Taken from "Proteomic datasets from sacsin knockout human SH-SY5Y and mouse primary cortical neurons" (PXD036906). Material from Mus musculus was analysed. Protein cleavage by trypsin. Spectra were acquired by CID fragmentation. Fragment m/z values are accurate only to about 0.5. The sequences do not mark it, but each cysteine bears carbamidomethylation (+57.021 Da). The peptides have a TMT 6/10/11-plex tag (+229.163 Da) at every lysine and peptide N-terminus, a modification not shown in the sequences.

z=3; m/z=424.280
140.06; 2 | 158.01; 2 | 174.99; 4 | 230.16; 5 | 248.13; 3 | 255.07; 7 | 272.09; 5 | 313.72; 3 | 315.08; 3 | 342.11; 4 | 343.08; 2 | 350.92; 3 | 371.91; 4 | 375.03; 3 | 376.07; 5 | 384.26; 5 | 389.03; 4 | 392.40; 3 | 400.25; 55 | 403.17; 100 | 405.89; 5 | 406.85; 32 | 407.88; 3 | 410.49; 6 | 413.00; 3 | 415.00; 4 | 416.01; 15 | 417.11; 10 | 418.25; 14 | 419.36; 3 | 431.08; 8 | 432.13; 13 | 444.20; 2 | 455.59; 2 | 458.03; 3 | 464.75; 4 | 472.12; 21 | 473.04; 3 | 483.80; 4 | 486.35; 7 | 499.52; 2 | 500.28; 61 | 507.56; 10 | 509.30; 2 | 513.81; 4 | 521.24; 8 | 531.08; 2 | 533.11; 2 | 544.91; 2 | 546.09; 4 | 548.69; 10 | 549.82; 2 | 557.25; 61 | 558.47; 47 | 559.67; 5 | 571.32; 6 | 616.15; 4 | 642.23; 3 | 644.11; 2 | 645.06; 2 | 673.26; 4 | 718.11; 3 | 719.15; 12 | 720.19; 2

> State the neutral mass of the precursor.
M = (m/z − 1.00728) × 3 = 1269.818 Da.

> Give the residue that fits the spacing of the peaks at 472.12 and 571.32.
The residue mass of valine (V) is 99.07, which matches the gap of 99.20.

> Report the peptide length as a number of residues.
7 residues.

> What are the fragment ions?
174.99 is y1 +R, 272.09 is y2 +P, 400.25 is y5^2 +VAK, 472.12 is b2 +LE, 571.32 is b3 +V, 500.28 is b5^2 +AK, 548.69 is b6^2 +P, 418.25 is p-H2O^3, 473.04 is b2 isotope

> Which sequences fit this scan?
{"LEVAKPR": "99%"}

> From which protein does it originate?
AN1-type zinc finger protein 1 (Zfand1, Q8BFR6), residues 101 to 107.

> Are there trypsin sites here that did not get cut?
None present.